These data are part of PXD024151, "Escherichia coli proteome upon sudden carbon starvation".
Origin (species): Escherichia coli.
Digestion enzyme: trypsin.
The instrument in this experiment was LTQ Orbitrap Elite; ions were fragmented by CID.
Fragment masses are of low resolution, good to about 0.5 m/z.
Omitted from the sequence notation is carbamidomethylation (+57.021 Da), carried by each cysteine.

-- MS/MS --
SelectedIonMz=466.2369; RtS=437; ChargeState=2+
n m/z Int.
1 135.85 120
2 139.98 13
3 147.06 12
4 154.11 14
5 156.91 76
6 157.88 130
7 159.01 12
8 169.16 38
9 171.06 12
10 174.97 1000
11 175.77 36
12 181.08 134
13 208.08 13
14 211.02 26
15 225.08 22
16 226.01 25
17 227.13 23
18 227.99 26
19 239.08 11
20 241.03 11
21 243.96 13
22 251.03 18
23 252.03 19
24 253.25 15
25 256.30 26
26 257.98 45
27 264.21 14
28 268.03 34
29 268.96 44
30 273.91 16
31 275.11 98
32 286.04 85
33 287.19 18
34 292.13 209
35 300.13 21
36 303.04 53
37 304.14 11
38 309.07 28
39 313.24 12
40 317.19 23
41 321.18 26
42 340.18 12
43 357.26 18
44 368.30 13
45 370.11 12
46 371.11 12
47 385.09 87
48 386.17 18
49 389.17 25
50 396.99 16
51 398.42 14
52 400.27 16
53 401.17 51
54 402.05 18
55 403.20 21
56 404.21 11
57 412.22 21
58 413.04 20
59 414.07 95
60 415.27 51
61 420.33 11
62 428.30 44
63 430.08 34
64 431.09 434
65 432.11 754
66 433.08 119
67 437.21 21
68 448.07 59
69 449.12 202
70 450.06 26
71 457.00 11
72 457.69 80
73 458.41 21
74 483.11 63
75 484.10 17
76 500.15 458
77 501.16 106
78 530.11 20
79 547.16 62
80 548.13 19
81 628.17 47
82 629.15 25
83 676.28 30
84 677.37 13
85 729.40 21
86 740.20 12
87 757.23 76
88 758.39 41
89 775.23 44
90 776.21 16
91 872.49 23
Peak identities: y1 at 174.97, y3 at 432.11, y4 at 547.16, y5 at 676.28, y6 at 775.23, b3 at 385.09, b4 at 500.15, b5 at 628.17, y2-H2O at 286.04, y3-H2O at 414.07, y4-NH3 at 530.11, b4-NH3 at 483.11, a2 at 227.99, b3 13C at 386.17, y3 13C at 433.08, b4-NH3 13C at 484.10, b4 13C at 501.16, y4 13C at 548.13, b5 13C at 629.15, y5 13C at 677.37, y6 13C at 776.21
Sequence: RVEDQER
Estimated confidence: very strong
Elemental formula: C36H62N14O15; Error: +7.9 ppm; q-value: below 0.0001